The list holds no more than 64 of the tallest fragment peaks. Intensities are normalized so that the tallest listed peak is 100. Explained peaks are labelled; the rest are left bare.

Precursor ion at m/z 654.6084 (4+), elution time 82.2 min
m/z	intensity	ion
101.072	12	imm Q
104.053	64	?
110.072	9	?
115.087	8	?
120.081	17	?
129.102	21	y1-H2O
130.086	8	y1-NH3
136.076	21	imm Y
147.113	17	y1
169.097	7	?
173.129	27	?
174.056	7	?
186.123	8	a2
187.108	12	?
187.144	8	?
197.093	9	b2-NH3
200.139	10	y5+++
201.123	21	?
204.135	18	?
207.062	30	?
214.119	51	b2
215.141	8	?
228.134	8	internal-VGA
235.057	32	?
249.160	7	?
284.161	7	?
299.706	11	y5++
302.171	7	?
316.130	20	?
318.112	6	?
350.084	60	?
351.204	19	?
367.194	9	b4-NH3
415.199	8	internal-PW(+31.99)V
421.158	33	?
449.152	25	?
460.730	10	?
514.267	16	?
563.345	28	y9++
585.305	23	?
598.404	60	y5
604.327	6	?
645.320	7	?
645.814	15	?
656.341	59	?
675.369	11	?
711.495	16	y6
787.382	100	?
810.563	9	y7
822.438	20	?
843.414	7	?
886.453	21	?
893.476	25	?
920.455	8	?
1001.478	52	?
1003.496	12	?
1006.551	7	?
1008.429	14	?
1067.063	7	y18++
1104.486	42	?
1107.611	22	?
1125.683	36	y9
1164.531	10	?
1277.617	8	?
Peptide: VNLGVGAYRTDESQPW(+31.99)VLPVVRK (toss-up, 40%); or other (toss-up, 60%)

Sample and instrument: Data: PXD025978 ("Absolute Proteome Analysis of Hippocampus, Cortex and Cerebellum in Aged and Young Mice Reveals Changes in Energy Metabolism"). Biological source: Mus musculus. Experimental condition: strain: C57BL/10J; extract: SDS lysate, MED FASP LysC and trypsin digest. enzyme=trypsin. Note that the data were acquired on Q Exactive HF with HCD fragmentation.